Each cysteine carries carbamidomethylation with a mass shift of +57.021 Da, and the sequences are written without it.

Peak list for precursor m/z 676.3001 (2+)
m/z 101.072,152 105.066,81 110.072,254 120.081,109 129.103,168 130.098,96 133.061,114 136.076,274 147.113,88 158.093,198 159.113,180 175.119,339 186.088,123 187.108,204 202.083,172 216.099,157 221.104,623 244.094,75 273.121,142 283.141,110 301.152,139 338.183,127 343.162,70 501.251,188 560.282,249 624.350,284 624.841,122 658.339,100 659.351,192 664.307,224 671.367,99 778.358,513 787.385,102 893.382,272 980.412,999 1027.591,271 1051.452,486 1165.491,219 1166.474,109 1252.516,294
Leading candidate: VSNASDNYYYR, 0.99
Molecular formula: C59H82N16O21
Error: +1.2 ppm
Bonds covered: 10 of 10
Observed mass: 1350.586 Da
Ions assigned:
* 136.076 = Imm-Y
* 158.093 = y1-NH3
* 159.113 = a2
* 175.119 = y1
* 186.088 = internal NA
* 187.108 = b2
* 202.083 = internal SN
* 273.121 = internal SNA
* 283.141 = b3-H2O
* 301.152 = b3
* 338.183 = y2
* 501.251 = y3
* 664.307 = y4
* 778.358 = y5
* 893.382 = y6
* 980.412 = y7
* 1051.452 = y8
* 1165.491 = y9
* 1252.516 = y10

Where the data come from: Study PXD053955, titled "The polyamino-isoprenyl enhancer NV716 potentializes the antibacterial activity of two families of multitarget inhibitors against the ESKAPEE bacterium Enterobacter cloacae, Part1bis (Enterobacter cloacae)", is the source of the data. The material is from Enterobacter cloacae. Experimental condition: strain: ATCC 23355; material: cell lysate; extract: streptavidin enrichment of click-labelled proteins. Digestion protease: trypsin. Which instrument? Q Exactive Plus. Where isotope peaks gave a fragment's charge, it was converted to its singly charged m/z.